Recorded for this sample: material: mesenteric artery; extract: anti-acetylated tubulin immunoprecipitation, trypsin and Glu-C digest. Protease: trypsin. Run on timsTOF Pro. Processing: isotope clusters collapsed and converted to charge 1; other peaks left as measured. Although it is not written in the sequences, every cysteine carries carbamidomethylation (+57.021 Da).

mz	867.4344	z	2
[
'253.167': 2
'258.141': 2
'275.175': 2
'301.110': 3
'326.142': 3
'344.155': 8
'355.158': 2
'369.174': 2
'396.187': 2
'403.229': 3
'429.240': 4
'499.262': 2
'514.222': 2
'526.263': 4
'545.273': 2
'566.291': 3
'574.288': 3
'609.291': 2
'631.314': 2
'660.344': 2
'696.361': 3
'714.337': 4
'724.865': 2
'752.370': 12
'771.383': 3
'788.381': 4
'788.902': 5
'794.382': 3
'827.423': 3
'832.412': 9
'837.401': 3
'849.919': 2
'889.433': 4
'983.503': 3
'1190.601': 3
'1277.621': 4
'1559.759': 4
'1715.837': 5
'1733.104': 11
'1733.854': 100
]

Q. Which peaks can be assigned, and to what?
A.
275.18 → y2
403.23 → y3
566.29 → y4
752.37 → y5
889.43 → y6
545.27 → y8++
1190.60 → y9
1277.62 → y10
344.16 → b4
794.38 → b14++
258.14 → y2-NH3
326.14 → b4-H2O
526.26 → b6-H2O
714.34 → b8-H2O
827.42 → b9-H2O
1733.85 → prec

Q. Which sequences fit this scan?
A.
* ASQGISTSIHWYQQK (prob. 0.99)

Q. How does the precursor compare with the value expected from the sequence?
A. We calculate m/z 867.4339, so the error is +0.6 ppm.

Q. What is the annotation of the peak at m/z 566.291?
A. The identity of the m/z 566.291 peak is y4: the last 4 residues (YQQK), charge 1+.